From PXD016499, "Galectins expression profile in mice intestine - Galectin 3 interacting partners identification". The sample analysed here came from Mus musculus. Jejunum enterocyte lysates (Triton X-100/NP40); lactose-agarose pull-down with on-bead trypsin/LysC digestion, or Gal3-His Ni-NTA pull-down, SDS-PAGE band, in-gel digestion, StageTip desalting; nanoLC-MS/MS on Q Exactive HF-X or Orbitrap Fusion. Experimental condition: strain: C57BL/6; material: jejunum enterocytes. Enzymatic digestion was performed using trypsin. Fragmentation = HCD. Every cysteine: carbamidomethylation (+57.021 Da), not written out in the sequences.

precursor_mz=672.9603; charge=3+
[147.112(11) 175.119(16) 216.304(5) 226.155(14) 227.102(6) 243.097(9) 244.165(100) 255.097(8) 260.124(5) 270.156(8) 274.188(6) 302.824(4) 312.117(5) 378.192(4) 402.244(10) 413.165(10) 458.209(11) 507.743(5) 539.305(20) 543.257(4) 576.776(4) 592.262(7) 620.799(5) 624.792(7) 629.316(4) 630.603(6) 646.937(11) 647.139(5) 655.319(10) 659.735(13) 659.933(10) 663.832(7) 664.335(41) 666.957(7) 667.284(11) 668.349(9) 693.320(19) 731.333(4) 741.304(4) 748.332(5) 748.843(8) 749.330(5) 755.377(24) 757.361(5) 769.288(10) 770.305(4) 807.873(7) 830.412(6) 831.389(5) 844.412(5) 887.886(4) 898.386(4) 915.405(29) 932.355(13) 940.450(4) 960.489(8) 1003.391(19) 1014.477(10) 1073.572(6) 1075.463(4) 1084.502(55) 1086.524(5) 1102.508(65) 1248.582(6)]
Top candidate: [+27.9949]-VDCTQHYAVCSEHQVR
Reliability: very likely
Modified residues: formylation on the N-terminus; Monoisotopic mass: 2015.8578 Da; Error: +0.6 ppm; Matched intensity: 39%; Cleavages seen: 15 of 15; Organism: Mus musculus; Neutral mass: 2015.859 Da
Ions assigned:
[147.112(11)[n/a] 175.119(16)[y1] 216.304(5)[n/a] 226.155(14)[n/a] 227.102(6)[n/a] 243.097(9)[b2] 244.165(100)[n/a] 255.097(8)[n/a] 260.124(5)[n/a] 270.156(8)[y4²⁺] 274.188(6)[y2] 302.824(4)[n/a] 312.117(5)[n/a] 378.192(4)[y6²⁺] 402.244(10)[y3] 413.165(10)[n/a] 458.209(11)[y7²⁺] 507.743(5)[y8²⁺] 539.305(20)[y4] 543.257(4)[y9²⁺] 576.776(4)[n/a] 592.262(7)[y14³⁺] 620.799(5)[n/a] 624.792(7)[y10²⁺] 629.316(4)[n/a] 630.603(6)[y15³⁺] 646.937(11)[n/a] 647.139(5)[n/a] 655.319(10)[n/a] 659.735(13)[n/a] 659.933(10)[n/a] 663.832(7)[n/a] 664.335(41)[n/a] 666.957(7)[parent-H2O³⁺] 667.284(11)[parent-NH3³⁺] 668.349(9)[y5] 693.320(19)[y11²⁺] 731.333(4)[n/a] 741.304(4)[n/a] 748.332(5)[n/a] 748.843(8)[y12-NH3²⁺] 749.330(5)[n/a] 755.377(24)[y6] 757.361(5)[y12²⁺] 769.288(10)[b6] 770.305(4)[n/a] 807.873(7)[y13²⁺] 830.412(6)[n/a] 831.389(5)[n/a] 844.412(5)[n/a] 887.886(4)[y14²⁺] 898.386(4)[y7-NH3] 915.405(29)[y7] 932.355(13)[b7] 940.450(4)[n/a] 960.489(8)[n/a] 1003.391(19)[b8] 1014.477(10)[y8] 1073.572(6)[n/a] 1075.463(4)[n/a] 1084.502(55)[n/a] 1086.524(5)[n/a] 1102.508(65)[n/a] 1248.582(6)[y10]]